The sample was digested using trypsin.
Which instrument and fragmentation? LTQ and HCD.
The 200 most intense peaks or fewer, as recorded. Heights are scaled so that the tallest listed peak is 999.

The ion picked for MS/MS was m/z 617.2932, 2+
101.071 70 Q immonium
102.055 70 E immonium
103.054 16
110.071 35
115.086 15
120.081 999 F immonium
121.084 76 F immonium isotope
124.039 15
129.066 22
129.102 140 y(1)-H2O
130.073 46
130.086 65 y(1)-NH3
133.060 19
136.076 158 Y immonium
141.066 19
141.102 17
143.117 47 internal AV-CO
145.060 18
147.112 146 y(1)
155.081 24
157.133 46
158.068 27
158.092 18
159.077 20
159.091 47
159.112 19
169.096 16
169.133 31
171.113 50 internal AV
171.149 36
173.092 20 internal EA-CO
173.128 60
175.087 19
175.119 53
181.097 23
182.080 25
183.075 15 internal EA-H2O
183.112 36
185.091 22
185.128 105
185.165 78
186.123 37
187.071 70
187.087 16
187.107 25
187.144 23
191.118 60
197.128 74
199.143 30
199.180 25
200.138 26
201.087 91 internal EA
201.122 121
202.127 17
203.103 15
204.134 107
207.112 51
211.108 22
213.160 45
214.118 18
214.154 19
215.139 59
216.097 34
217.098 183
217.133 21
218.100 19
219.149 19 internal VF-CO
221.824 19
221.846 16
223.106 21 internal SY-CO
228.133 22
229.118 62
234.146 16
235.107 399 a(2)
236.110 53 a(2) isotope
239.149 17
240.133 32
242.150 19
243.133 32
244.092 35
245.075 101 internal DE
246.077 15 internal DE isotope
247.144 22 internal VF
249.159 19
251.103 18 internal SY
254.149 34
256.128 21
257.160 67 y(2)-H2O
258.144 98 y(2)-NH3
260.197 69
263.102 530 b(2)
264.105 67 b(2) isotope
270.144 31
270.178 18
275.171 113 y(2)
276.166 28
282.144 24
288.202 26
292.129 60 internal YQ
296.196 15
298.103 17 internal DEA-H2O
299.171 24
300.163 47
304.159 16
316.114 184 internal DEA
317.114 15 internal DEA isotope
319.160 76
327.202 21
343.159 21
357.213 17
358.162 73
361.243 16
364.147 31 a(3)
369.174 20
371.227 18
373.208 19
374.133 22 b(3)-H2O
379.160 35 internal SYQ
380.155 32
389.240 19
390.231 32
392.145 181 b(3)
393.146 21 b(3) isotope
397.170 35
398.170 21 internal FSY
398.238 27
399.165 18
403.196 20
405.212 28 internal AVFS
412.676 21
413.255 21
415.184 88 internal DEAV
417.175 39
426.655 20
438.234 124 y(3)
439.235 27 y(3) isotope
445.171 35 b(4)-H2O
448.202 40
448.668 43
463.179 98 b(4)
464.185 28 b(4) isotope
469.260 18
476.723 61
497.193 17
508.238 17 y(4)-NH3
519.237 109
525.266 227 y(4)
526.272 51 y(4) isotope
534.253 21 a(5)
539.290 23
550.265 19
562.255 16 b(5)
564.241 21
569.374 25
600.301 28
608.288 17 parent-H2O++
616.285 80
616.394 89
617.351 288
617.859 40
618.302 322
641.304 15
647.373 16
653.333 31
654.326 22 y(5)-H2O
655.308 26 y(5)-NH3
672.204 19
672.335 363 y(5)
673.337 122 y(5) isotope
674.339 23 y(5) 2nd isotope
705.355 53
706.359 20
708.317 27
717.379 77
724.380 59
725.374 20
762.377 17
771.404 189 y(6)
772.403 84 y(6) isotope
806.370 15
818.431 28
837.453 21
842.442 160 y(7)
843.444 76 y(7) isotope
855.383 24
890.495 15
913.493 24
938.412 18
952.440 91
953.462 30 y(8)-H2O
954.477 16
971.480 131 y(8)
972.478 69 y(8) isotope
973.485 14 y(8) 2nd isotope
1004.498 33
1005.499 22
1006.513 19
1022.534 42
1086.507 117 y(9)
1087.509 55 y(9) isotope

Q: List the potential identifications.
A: FDEAVFSYQK
Match confidence: firm

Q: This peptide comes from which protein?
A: Protein KINESIN LIGHT CHAIN-RELATED 1 (KLCR1, O81629), residues 323 to 332.

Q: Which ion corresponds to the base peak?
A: It is F immonium at m/z 120.081: the immonium ion of phenylalanine.

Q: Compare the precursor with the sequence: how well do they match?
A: The error is +0.4 ppm, given a calculated m/z of 617.2930.